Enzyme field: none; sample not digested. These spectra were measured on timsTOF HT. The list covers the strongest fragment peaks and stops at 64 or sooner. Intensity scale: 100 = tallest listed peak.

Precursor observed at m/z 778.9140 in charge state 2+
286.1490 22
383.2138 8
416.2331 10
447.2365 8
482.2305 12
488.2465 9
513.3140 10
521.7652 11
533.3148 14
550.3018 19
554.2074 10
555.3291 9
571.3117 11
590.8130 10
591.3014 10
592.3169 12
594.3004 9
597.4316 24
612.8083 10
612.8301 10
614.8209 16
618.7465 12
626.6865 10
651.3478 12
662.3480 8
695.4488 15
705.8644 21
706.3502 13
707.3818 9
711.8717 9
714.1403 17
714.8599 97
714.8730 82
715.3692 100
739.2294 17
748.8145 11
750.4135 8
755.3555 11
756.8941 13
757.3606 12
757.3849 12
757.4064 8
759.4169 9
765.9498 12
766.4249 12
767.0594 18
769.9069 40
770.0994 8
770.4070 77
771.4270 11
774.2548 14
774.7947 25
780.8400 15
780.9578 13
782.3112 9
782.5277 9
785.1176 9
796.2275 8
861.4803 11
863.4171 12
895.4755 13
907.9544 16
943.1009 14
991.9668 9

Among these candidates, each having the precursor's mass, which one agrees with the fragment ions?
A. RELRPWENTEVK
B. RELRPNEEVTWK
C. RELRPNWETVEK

B.

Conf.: high, 99%
Assignments: b2 (286.1490) | y3-H2O (416.2331) | y4 (533.3148) | b4 (555.3291) | b10^2+ (612.8301) | y5 (662.3480) | b11^2+ (705.8644) | b6 (766.4249) | precursor-H2O^2+ (769.9069) | precursor-NH3^2+ (770.4070) | b7 (895.4755)